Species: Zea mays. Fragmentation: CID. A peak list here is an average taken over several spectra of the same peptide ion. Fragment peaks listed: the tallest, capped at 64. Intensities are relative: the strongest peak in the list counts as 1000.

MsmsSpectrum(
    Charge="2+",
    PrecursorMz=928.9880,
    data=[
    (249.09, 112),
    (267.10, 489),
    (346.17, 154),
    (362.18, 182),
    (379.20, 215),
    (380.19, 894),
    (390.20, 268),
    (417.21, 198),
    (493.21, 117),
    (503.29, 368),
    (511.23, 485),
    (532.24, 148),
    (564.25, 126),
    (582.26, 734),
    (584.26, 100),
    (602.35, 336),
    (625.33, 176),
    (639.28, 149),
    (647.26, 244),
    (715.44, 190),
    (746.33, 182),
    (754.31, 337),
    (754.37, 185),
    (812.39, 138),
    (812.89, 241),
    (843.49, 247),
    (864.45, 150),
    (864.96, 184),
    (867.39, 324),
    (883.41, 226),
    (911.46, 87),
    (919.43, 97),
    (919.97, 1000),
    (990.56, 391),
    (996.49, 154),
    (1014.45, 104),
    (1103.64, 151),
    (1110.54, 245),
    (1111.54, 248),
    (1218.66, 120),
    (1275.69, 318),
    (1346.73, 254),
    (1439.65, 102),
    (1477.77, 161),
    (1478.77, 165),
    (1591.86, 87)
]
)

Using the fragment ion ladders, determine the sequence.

The uncharged mass of the precursor at m/z 928.9880 (2+) is 1855.961 Da.

The y series goes from the C-terminus, and its starting value is water plus a proton (19.018):
y ion 390.20: +371.18 = residues not identified by this step
y ion 503.29: +113.09 = L/I
y ion 602.35: +99.06 = V
y ion 715.44: +113.09 = L/I
y ion 843.49: +128.05 = Q
y ion 990.56: +147.07 = F
y ion 1103.64: +113.08 = L/I
y ion 1218.66: +115.02 = D
y ion 1275.69: +57.03 = G
y ion 1346.73: +71.04 = A
y ion 1477.77: +131.04 = M
Gap from the last y ion to MH+: 379.20 = residues not identified by this step

b ladder, read from the N-terminal end, beginning with a proton (1.007):
b2 267.10: +266.09 = possibly E + H
b3 380.19: +113.09 = L/I
b4 511.23: +131.04 = M
b5 582.26: +71.03 = A
b6 639.28: +57.02 = G
b7 754.31: +115.03 = D
b8 867.39: +113.08 = L/I
b9 1014.45: +147.06 = F

What the steps support is [266.09]LMAGDLFQLVL[371.18]; they leave the rest open. Mass does not tell L from I, so L stands for either.

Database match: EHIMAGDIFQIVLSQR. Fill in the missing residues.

266.09 = EH (calculated 266.102)
371.18 = SQR (calculated 371.192)
The peptide's calculated mass is 1855.961 Da.

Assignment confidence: 99%
Explained peaks:
249.09 b2-H2O
267.10 b2
362.18 b3-H2O
380.19 b3
390.20 y3
493.21 b4-H2O
503.29 y4
511.23 b4
564.25 b5-H2O
582.26 b5
602.35 y5
639.28 b6
715.44 y6
754.31 b7
843.49 y7
864.45 y15²⁺
864.96 y15²⁺ M+1
867.39 b8
919.97 prec-H2O²⁺
990.56 y8
1014.45 b9
1103.64 y9
1218.66 y10
1275.69 y11
1346.73 y12
1477.77 y13
1478.77 y13 M+1